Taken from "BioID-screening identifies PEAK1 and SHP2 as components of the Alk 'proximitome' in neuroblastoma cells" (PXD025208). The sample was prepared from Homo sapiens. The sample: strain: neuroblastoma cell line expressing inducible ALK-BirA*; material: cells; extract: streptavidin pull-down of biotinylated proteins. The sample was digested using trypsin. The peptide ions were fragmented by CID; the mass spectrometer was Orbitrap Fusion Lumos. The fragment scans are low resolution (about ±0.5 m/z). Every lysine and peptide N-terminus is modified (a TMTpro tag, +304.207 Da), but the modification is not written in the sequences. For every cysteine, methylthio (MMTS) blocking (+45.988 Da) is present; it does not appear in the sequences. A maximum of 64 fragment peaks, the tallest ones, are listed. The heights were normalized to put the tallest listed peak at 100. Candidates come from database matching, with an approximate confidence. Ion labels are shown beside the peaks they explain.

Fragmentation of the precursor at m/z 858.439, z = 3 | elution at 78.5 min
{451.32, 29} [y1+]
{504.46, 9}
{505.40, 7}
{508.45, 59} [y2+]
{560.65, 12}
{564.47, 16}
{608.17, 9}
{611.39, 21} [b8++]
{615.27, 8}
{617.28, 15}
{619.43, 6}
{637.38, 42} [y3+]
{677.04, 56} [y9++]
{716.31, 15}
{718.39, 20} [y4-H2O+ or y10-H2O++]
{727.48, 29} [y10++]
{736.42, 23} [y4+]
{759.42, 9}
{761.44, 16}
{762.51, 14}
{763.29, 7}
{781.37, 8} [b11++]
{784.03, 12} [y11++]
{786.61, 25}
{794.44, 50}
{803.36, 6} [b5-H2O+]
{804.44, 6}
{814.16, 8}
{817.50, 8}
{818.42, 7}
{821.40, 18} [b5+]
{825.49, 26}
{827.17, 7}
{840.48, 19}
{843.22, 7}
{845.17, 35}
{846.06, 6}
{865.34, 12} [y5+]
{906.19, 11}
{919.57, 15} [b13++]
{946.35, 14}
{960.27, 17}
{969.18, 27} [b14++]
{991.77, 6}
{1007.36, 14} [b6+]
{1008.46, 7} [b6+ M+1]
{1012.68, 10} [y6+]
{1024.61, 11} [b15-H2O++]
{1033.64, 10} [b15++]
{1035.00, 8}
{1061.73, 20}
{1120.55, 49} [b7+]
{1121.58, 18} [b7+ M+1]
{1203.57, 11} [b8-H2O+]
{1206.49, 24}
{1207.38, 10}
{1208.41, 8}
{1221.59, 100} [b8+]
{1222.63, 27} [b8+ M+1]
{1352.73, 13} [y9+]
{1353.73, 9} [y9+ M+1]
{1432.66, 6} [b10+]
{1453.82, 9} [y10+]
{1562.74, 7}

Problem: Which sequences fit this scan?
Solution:
#1 NEDGTWLTPNEFEVEGK [99%]

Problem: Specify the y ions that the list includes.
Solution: y1, y2, y3, y4, y5, y6, y9, y10 and y11.

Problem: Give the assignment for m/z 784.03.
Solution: m/z 784.03 is labelled y11++, which refers to the last 11 residues (LTPNEFEVEGK), charge 2+.